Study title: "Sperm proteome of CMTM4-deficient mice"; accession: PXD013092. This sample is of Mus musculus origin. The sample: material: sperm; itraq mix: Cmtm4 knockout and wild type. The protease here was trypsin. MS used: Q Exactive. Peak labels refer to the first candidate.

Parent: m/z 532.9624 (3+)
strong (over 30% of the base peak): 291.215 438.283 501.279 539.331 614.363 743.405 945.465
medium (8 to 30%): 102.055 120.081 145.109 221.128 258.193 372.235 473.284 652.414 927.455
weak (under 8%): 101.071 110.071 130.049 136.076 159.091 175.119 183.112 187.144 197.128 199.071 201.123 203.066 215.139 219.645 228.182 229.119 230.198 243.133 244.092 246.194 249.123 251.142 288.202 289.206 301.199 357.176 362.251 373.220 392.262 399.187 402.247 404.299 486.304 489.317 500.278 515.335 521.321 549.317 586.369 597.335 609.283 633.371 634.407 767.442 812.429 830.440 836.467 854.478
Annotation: 291.215 is y(1), 438.283 is y(2), 219.645 is y(2)^2+, 539.331 is y(3), 652.414 is y(4), 767.442 is y(5), 854.478 is y(6), 258.193 is b(1), 372.235 is b(2), 501.279 is b(3), 614.363 is b(4), 743.405 is b(5), 830.440 is b(6), 945.465 is b(7), 521.321 is y(3)-18, 634.407 is y(4)-18, 836.467 is y(6)-18, 597.335 is b(4)-17, 812.429 is b(6)-18, 927.455 is b(7)-18, 230.198 is a(1), 473.284 is a(3), 586.369 is a(4), 187.144 is int. LT-28, 197.128 is int. LT-18, 201.123 is int. DL-28, 203.066 is int. SD, 215.139 is int. LT, 221.128 is int. TF-28, 229.119 is int. DL, 243.133 is int. EL, 244.092 is int. NE, 249.123 is int. TF, 357.176 is int. NEL, 102.055 is immonium E, 120.081 is immonium F, 145.109 is whole tag
Interpretation: [+144.1021]-LNELESDLTFK[+144.1021] (prob. 0.99)
Mods: an iTRAQ 4-plex tag on the N-terminus and an iTRAQ 4-plex tag on K11; Formula: C66[13C]6H117N15[15N]2O23; Calculated mass: 1595.8650 Da; Intensity explained: 87%; Backbone bonds with an ion: 10 of 10; From protein: Pyridoxal-dependent decarboxylase domain-containing protein 1 (Pdxdc1, Q99K01); Protein positions: 552-562; Taxon: Mus musculus